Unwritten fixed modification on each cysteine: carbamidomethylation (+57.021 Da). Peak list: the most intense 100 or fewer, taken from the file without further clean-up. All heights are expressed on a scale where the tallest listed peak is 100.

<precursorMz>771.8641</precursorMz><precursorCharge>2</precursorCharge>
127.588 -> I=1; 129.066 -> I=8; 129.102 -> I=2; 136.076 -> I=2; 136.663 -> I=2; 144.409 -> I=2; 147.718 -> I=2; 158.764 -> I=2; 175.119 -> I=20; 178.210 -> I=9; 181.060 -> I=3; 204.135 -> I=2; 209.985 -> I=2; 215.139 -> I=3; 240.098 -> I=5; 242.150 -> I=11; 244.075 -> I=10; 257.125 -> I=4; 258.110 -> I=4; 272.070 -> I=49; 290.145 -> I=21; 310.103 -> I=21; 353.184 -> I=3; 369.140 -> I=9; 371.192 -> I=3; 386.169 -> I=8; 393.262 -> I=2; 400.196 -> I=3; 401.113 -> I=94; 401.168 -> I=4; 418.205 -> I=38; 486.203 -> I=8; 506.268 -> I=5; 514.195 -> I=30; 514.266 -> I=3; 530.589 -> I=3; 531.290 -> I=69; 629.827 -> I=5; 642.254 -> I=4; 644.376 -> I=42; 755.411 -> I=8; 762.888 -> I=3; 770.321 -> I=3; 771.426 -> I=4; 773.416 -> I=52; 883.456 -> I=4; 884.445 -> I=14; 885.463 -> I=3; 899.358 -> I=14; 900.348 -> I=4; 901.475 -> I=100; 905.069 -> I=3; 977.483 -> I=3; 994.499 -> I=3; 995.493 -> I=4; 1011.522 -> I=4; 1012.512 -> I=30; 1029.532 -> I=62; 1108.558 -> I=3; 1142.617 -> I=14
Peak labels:
y1+	175.119
int(QE-H2O)	240.098
int(LQ)	242.150
a2+	244.075
int(QQ)	257.125
int(QE)	258.110
b2+	272.070
y2+	290.145
int(ELQ-H2O)	353.184
int(ELQ)	371.192
int(QQE)	386.169
y3-H2O+	400.196
b3+	401.113
y3+	418.205
a4+	486.203
y8-H2O++	506.268
b4+	514.195
y4-NH3+	514.266
y4+	531.290
b5+	642.254
y5+	644.376
y6-H2O+	755.411
y7-H2O+	883.456
y7-NH3+	884.445
b7+	899.358
y7+	901.475
y8-H2O+	1011.522
y8-NH3+	1012.512
y8+	1029.532
y9+	1142.617
Match: (-17.03)-QCELQQEILQDR (near certain)
Modified residues: cyclisation to pyroglutamate on the N-terminus
Monoisotopic mass: 1541.7144 Da
Mass error: -0.5 ppm
Matched intensity: 80%
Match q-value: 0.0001
Protein: MICOS complex subunit MIC60 (LOC113494706, A0A7E5VKW5)
Residues: 455-466
Order not shown by the fragments: Q1-C2, Q6-E7

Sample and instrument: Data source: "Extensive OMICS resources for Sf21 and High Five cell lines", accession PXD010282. Organisms in this study: Spodoptera frugiperda and Trichoplusia ni. Conditions of this sample: strain: High Five; material: cells; extract: tryptic peptides, high pH reversed-phase prefractionated; method: MaxQuant Andromeda peak list, HCD FTMS. Proteins were cut into peptides with trypsin. The software merged each recognised isotope cluster into one peak at charge 1.